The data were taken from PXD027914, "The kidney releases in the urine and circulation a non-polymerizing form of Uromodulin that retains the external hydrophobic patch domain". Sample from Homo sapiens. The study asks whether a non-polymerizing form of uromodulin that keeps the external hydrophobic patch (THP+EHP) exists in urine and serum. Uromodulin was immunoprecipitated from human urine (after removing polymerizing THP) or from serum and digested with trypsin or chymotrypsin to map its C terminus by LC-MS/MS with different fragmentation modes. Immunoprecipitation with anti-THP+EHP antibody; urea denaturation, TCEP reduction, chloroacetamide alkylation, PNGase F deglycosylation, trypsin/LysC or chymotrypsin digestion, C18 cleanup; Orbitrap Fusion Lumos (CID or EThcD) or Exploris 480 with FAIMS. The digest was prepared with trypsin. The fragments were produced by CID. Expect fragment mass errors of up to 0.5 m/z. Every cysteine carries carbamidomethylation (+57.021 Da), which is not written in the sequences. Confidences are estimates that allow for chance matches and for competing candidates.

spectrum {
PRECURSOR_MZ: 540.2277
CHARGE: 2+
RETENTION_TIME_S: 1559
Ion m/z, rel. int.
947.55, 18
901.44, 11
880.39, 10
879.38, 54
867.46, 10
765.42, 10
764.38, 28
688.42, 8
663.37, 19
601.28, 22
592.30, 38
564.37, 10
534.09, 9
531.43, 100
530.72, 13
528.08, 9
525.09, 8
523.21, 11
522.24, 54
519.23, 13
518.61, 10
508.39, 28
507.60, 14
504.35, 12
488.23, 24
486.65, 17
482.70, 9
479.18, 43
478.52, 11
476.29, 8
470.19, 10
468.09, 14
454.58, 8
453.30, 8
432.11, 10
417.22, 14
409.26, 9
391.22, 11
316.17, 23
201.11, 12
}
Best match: AEDTALYHC
Assignment confidence: 99%
Mods: only the fixed ones
Chemical formula: C45H66N12O17S
Calculated mass: 1078.4390 Da
Share of listed intensity explained: 54%
Bond coverage: 5 of 8
Organism: Homo sapiens
Measured neutral mass: 1078.441 Da
Specificity: one end was not made by the enzyme
Ion assignments: 201.11 -> b2 | 316.17 -> y2 or b3 | 417.22 -> b4 | 470.19 -> b5-H2O | 479.18 -> y3 | 488.23 -> b5 | 531.43 -> p-H2O^2 | 592.30 -> y4 | 601.28 -> b6 | 663.37 -> y5 | 764.38 -> y6 or b7 | 879.38 -> y7 | 880.39 -> y7 iso1 | 901.44 -> b8